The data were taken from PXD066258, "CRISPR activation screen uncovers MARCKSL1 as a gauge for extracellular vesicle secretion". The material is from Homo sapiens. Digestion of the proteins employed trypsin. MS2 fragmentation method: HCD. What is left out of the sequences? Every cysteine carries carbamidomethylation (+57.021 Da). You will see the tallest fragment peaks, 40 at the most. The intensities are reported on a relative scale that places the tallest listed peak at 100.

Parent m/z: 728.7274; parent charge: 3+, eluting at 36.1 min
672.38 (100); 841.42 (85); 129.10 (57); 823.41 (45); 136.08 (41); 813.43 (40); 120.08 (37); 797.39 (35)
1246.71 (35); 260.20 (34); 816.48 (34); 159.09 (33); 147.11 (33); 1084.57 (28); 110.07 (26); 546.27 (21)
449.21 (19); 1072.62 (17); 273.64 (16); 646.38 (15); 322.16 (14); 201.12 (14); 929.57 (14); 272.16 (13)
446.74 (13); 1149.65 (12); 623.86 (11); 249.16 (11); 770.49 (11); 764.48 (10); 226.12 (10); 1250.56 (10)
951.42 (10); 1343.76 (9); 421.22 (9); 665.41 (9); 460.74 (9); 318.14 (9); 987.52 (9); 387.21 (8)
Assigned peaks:
129.10  y1-H2O
136.08  imm Y
147.11  y1
201.12  internal IS
260.20  y2
272.16  internal SLA
273.64  b4²⁺
318.14  internal PGY
322.16  b5²⁺
421.22  b7²⁺
449.21  b3
460.74  b8-H2O²⁺
546.27  b4
623.86  y12²⁺
646.38  y6
672.38  y13²⁺
813.43  b15²⁺
816.48  y8
823.41  b7-H2O
841.42  b7
929.57  y9
1149.65  y11
1246.71  y12
1343.76  y13
Call: YREPPPTPPGYLGISLADLK
Posterior probability: 99%
Calculated monoisotopic mass: 2183.1627 Da
Cleavages seen: 12 of 19
Source protein: Rap guanine nucleotide exchange factor 6 (RAPGEF6, Q8TEU7)
Protein positions: 1501-1520
Taxon: Homo sapiens
Neutral mass: 2183.160 Da